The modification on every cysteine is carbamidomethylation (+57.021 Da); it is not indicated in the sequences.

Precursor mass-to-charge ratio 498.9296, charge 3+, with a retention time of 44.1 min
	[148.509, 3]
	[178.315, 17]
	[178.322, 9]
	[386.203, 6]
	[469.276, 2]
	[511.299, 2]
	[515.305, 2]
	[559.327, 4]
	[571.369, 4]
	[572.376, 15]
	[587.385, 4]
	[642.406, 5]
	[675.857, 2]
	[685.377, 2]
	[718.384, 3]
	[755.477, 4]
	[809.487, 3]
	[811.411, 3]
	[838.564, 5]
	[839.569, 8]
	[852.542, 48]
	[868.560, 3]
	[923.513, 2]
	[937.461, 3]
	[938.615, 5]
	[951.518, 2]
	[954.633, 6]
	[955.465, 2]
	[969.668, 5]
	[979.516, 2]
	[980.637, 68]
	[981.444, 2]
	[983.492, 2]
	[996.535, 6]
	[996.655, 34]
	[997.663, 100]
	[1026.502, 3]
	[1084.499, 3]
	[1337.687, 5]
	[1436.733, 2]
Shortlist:
* IPALM[+15.9949]DHSGATPIR - 90%
Modifications: oxidation on M5
Elemental formula: C64H107N19O20S
Theoretical neutral mass: 1493.7660 Da
Precursor mass error: +0.6 ppm
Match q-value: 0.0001
Stretches of unproven order: I1-L4, D6-H7, S8-G9, T11-I13
Interpreted peaks:
* 469.28 = y4-NH3
* 559.33 = c5
* 685.38 = z7
* 811.41 = c7
* 937.46 = z9
* 955.47 = c9
* 1026.50 = c10
* 1084.50 = z10
* 1337.69 = c13

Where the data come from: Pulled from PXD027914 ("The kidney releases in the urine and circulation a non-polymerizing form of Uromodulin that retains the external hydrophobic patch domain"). Experimental condition: organism: Homo sapiens; method: Orbitrap Fusion Lumos, trypsin digest, EThcD. The proteins were cleaved with trypsin. Fragmentation was carried out by EThcD.